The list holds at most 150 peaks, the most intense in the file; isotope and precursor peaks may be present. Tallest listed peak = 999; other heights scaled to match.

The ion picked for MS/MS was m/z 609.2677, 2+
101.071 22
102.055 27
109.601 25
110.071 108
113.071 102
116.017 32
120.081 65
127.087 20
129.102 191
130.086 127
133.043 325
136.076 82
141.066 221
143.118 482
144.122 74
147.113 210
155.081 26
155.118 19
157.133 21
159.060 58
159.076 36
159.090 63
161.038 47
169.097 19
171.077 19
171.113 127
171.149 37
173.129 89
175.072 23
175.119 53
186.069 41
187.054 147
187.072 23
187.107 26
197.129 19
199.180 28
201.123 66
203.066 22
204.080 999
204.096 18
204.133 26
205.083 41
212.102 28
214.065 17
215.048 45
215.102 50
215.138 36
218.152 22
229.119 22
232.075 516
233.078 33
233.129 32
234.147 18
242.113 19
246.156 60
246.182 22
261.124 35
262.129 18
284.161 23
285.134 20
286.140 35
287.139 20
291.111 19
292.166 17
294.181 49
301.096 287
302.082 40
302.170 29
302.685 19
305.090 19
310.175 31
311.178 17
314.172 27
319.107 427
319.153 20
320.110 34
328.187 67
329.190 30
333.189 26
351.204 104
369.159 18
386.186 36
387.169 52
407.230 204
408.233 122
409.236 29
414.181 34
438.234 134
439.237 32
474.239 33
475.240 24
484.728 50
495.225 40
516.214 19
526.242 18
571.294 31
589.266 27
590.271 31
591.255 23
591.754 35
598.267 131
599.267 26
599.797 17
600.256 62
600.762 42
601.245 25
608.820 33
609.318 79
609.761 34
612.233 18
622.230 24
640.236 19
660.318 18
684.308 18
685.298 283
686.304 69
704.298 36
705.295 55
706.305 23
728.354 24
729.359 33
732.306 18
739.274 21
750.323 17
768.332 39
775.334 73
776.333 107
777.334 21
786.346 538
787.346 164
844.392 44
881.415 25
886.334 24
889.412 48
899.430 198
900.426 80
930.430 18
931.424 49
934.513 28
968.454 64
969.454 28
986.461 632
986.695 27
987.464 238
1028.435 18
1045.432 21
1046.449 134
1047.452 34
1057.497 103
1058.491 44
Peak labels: y1 at 147.113, y2 at 294.181, y3 at 351.204, y4 at 438.234, y5 at 598.267, y6 at 685.298, y7 at 786.346, y8 at 899.430, y9 at 986.461, y10 at 1057.497, b2 at 232.075, b3 at 319.107, y1-18 at 129.102, y1-17 at 130.086, y7-18 at 768.332, y8-18 at 881.415, y9-18 at 968.454, y9-18^2 at 484.728, b2-18 at 214.065, b3-18 at 301.096, b4-18 at 414.181, a1 at 133.043, a2 at 204.080, a3 at 291.111, internal-AS-18 at 141.066, internal-AS at 159.076, internal-SL-28 at 173.129, internal-LT-18 at 197.129, internal-SL at 201.123, internal-LT at 215.138, internal-SLT-18 at 284.161, internal-SLT at 302.170, internal-C[Carbamidomethyl]SG at 305.090, imm F at 120.081, a2+i at 205.083, b2+i at 233.078, b3+i at 320.110, y4+i at 439.237, y5+i at 599.267, y6+i at 686.304, y7+i at 787.346, y8+i at 900.426, y9-18+i at 969.454, y9+i at 987.464, y10+i at 1058.491
First choice: C[Carbamidomethyl]ASLTSC[Carbamidomethyl]SGFK (confidence 99%)
PTMs: carbamidomethylation on C1 and carbamidomethylation on C7
Molecular formula: C49H80N14O18S2
Calculated monoisotopic mass: 1216.5216 Da
Precursor error: -0.7 ppm
Cleavages seen: 10 of 10
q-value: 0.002
From protein: Lithostathine-1-beta (REG1B, P48304)
Location: 137-147
Order not shown by the fragments: none

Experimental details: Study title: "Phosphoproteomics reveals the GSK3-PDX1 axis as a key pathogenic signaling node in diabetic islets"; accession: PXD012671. The study covers Homo sapiens and Mus musculus. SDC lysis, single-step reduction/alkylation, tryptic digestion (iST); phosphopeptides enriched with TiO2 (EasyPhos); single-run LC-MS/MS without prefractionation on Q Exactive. enzyme=trypsin. Instrument used: Q Exactive. Fragmentation used: HCD.